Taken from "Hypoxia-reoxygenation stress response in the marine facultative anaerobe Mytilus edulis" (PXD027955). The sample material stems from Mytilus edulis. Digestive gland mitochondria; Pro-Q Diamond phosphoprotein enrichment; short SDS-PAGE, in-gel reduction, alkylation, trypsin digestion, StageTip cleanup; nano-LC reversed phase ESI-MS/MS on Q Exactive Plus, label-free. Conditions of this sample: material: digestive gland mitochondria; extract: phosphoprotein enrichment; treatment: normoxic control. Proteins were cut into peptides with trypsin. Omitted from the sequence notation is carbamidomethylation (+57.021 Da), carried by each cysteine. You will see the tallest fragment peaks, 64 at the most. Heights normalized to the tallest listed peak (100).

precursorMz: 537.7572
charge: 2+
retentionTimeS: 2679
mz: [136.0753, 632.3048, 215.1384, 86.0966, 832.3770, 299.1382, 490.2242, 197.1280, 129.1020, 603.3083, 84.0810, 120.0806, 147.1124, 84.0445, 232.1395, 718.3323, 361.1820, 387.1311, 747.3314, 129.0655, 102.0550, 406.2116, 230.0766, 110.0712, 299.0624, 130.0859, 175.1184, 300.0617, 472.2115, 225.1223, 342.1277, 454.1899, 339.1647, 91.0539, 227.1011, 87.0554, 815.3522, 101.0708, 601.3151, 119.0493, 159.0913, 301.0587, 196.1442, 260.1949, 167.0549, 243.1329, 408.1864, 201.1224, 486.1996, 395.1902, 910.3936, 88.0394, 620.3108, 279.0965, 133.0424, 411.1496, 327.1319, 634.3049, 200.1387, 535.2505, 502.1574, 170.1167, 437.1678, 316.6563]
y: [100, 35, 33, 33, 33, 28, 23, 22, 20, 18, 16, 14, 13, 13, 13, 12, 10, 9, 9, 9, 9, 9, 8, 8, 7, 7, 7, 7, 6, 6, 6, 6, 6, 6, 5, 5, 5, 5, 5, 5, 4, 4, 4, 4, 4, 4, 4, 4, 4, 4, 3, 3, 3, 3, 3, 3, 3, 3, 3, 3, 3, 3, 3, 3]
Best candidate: EINDIEEGR, very strong, 99%
PTMs: none; Formula: C43H71N13O19; Monoisotopic mass: 1073.4989 Da; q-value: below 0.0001; Source protein: Glycine cleavage system P protein (MEDL_18607, A0A8S3R8L1); Organism: Mytilus edulis
Ion assignments:
| m/z | ion |
|---|---|
| 84.0445 | immonium E-H2O |
| 86.0966 | immonium L/I |
| 87.0554 | immonium N |
| 88.0394 | immonium D |
| 102.0550 | a1 |
| 175.1184 | y1 |
| 215.1384 | a2 |
| 225.1223 | b2-H2O |
| 232.1395 | y2 |
| 243.1329 | b2 |
| 339.1647 | b3-H2O |
| 361.1820 | y3 |
| 454.1899 | b4-H2O |
| 472.2115 | y4-H2O |
| 490.2242 | y4 |
| 603.3083 | y5 |
| 718.3323 | y6 |
| 815.3522 | y7-NH3 |
| 832.3770 | y7 |